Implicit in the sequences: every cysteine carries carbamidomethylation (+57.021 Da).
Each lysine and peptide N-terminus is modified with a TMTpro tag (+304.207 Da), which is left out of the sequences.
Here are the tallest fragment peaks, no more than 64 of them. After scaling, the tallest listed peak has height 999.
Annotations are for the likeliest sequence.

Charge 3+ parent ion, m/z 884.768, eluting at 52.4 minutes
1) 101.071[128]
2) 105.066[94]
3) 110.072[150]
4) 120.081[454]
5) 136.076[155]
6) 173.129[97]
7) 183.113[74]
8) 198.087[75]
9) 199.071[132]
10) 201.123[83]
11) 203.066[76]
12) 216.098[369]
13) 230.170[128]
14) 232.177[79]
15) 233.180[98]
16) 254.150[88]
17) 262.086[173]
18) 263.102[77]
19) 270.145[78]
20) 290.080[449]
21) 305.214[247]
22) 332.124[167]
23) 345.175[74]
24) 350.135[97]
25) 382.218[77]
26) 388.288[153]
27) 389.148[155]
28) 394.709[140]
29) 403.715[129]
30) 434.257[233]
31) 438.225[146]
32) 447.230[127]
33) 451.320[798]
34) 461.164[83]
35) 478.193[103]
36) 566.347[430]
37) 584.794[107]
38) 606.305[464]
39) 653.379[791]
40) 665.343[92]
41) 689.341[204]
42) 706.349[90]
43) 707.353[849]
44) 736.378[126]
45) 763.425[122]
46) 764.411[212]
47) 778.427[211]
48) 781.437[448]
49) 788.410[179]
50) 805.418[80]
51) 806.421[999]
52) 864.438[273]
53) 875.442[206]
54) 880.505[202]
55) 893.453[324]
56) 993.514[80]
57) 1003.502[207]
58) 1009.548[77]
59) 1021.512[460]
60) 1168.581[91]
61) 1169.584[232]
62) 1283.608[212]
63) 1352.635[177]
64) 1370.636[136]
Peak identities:
- Imm-Q, 101.071
- Imm-F, 120.081
- int(TV-CO), 173.129
- int(TV-H2O), 183.113
- int(SQ-H2O), 198.087
- int(TV), 201.123
- int(DS), 203.066
- int(SQ), 216.098
- int(CE-CO), 262.086
- int(FD), 263.102
- int(CE), 290.080
- whole tag, 305.214
- int(FDS-H2O), 332.124
- int(FDS), 350.135
- y4-H2O^2, 382.218
- int(CEV), 389.148
- b1, 434.257
- y1, 451.320
- int(SQFD), 478.193
- y2, 566.347
- b3, 606.305
- y3, 653.379
- b4-H2O, 689.341
- b4, 707.353
- y4-H2O, 763.425
- y4-NH3, 764.411
- a5, 778.427
- y4, 781.437
- b5-H2O, 788.410
- b5, 806.421
- b6-H2O, 875.442
- y5, 880.505
- b6, 893.453
- a7, 993.514
- b7-H2O, 1003.502
- y6, 1009.548
- b7, 1021.512
- b8, 1168.581
- y7, 1169.584
- b9, 1283.608
- b10-H2O, 1352.635
- b10, 1370.636
Likeliest peptide: EGDTVSQFDSICEVQSDK (almost certain, 99%)
Mods: only the fixed ones
Monoisotopic mass: 2651.2882 Da
Explained intensity: 81%
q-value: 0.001
Protein's organism: Homo sapiens
Order taken from the database: G2-D3

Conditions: Source species: Homo sapiens. Sample conditions: strain: HEK293; material: cells; fraction: 2. The digestion used trypsin. The fragmentation method was HCD, and the measurements were made on Q Exactive.